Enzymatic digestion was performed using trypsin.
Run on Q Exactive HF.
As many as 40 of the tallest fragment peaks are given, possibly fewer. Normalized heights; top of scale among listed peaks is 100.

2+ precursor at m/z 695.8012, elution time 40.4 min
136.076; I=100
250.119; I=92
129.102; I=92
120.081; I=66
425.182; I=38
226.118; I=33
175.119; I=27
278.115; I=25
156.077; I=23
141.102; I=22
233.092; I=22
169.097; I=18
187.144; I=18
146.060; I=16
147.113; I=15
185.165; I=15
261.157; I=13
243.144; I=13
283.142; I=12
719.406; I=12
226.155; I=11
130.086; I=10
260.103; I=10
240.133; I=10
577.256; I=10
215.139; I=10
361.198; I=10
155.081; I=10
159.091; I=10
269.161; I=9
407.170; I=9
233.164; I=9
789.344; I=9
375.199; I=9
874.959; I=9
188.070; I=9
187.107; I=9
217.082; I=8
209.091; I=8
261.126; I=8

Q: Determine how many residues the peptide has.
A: A total of 11 residues.

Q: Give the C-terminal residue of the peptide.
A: It is asparagine (N).

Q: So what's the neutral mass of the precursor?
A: 1389.588 Da; that is (m/z − 1.00728) times 2.

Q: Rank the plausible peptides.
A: NYFLM[Oxidation]ESDNKN
Est. probability: 99%

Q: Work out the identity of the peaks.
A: 136.076: imm Y | 250.119: a2 | 120.081: imm F | 425.182: b3 | 278.115: b2 | 261.157: y2 | 243.144: y2-H2O | 260.103: b2-H2O | 577.256: y5 | 407.170: b3-H2O | 375.199: y3 | 217.082: int ES | 261.126: int LM[Oxidation]

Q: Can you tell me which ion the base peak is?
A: That's imm Y at m/z 136.076, in other words the immonium ion of tyrosine.

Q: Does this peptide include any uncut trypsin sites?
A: Cleavage was missed after K10, for a total of 1.

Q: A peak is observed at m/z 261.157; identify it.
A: That's y2 at m/z 261.157, in other words the last 2 residues (KN), charge 1+.